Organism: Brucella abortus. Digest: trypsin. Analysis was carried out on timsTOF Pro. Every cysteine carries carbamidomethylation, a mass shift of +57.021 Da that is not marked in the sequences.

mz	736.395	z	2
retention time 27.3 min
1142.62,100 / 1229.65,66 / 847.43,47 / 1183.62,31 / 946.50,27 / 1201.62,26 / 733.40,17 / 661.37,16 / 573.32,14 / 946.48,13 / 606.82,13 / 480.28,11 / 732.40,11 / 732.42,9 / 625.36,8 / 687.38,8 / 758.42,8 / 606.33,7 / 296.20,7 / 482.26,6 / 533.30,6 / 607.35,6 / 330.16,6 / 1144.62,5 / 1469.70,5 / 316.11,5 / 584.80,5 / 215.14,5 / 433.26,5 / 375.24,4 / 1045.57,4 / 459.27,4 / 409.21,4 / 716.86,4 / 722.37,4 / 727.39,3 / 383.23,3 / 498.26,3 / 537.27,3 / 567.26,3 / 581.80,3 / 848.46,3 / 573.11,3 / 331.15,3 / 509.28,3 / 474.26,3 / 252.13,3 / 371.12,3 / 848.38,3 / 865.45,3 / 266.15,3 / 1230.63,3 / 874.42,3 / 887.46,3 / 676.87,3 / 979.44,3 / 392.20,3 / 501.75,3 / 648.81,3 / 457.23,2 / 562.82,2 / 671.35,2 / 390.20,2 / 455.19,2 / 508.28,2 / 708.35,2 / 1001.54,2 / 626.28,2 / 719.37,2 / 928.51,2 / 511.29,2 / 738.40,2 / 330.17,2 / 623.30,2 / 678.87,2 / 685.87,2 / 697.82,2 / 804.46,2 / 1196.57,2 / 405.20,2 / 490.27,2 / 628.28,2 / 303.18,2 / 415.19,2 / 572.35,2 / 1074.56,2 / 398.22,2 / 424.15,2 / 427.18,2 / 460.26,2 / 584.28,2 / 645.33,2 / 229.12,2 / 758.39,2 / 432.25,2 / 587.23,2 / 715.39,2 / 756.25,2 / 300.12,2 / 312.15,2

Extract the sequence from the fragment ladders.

The precursor ion at m/z 736.395 carries charge 2+, so its neutral mass is 1470.775 Da.

From the C-terminus, the y series, with water plus one proton (19.018) as its origin:
y(n) 375.24: +356.22 = a stretch that the mass alone does not identify
y(n) 432.25: +57.01 = G
y(n) 533.30: +101.05 = T
y(n) 661.37: +128.07 = Q
y(n) 732.40: +71.03 = A
y(n) 847.43: +115.03 = D
y(n) 946.50: +99.07 = V
y(n) 1045.57: +99.07 = V
y(n) 1142.62: +97.05 = P
y(n) 1229.65: +87.03 = S
Subtracting the last y ion from MH+: 242.13 = tentatively E + L/I, or K + N, order unknown

b series, read from the N-terminus, starting from a proton (1.007):
b(n) 330.17: +329.16 = a stretch that the mass alone does not identify
b(n) 625.36: +295.19 = a stretch that the mass alone does not identify

These steps get as far as [242.13 Da]SPVVDAQTG[356.22 Da], leaving the gaps open.

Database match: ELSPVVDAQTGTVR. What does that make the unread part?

242.13 Da is EL, whose residues add up to 242.127.
356.22 Da is TVR, whose residues add up to 356.217.
Calculated mass 1470.768 Da; observed 1470.775 Da.

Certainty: firm
Peak labels:
| m/z | ion |
|---|---|
| 215.14 | a2+ |
| 296.20 | internal-PVV |
| 312.15 | b3-H2O+ |
| 330.17 | b3+ |
| 375.24 | y3+ |
| 383.23 | internal-SPVV |
| 409.21 | b4-H2O+ |
| 432.25 | y4+ |
| 482.26 | internal-PVVDA |
| 508.28 | b5-H2O+ |
| 533.30 | y5+ |
| 606.33 | y12-H2O++ |
| 606.82 | y12-NH3++ |
| 607.35 | b6-H2O+ |
| 625.36 | b6+ |
| 661.37 | y6+ |
| 722.37 | b7-H2O+ |
| 727.39 | parent-H2O++ |
| 732.40 | y7+ |
| 847.43 | y8+ |
| 946.50 | y9+ |
| 1045.57 | y10+ |
| 1142.62 | y11+ |
| 1229.65 | y12+ |